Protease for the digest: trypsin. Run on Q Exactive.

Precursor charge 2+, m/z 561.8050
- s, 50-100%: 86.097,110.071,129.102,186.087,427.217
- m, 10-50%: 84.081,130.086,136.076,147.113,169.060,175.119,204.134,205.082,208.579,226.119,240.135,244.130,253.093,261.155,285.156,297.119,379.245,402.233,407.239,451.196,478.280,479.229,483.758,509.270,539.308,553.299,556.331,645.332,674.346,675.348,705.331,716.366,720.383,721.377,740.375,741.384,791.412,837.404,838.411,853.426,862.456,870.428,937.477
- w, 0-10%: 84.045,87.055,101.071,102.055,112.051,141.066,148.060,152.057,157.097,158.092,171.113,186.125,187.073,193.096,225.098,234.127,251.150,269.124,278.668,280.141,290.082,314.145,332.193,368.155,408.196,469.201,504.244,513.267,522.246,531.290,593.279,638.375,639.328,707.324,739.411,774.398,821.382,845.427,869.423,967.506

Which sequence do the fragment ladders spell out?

Since the precursor at m/z 561.8050 has charge 2+, its neutral mass is 1121.595 Da.

Beginning at water plus a proton (19.018), read the y ions from the C-terminus:
y1 147.113: +128.095 = K
y2 261.155: +114.042 = N
y3 332.193: +71.038 = A
y5 531.290: +199.097 = possibly A + Q
y6 645.332: +114.042 = N
y7 716.366: +71.034 = A
y8 853.426: +137.060 = H
Remaining mass between the last y ion and MH+: 269.18 = possibly L/I + R

Starting from a proton (1.007), the b series reads from the N-terminus:
b 157.097: +156.090 = possibly R, or G + V
b 407.239: +250.142 = possibly H + L/I
b 478.280: +71.041 = A
b 720.383: +242.103 = possibly N + Q
b 791.412: +71.029 = A
b 862.456: +71.044 = A
Delta (MH+ - H2O - last b): 242.14 = possibly E + L/I, or K + N

The complement of y 853.426 lies 113.09 from b 157.097: L/I
The complement of y 531.290 lies 128.06 from b 720.383: Q

Result: {156.090}LHANQAANK, incomplete where a mass is shown. I and L are not distinguished.

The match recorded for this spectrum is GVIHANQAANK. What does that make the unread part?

GV accounts for the 156.090 gap (calc. 156.090).
Total: 1121.594 Da calculated, 1121.595 Da from the precursor.

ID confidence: secure, 99%
Peak identities:
- 186.087: internal AN
- 129.102: a2
- 86.097: Imm-L/I
- 427.217: y8²⁺
- 110.071: Imm-H
- 716.366: y7
- 853.426: y8
- 147.113: y1
- 261.155: y2
- 84.081: Imm-K-NH3
- 720.383: b7
- 407.239: b4
- 130.086: y1-NH3
- 645.332: y6
- 379.245: a4
- 478.280: b5
- 483.758: y9²⁺
- 862.456: b9
- 244.130: y2-NH3
- 791.412: b8
- 332.193: y3
- 158.092: internal AN-CO
- 774.398: b8-NH3
- 157.097: b2
- 251.150: internal IH
- 84.045: Imm-Q-NH3
- 87.055: Imm-N
- 531.290: y5
- 845.427: b9-NH3
- 314.145: internal ANQ
- 101.071: Imm-Q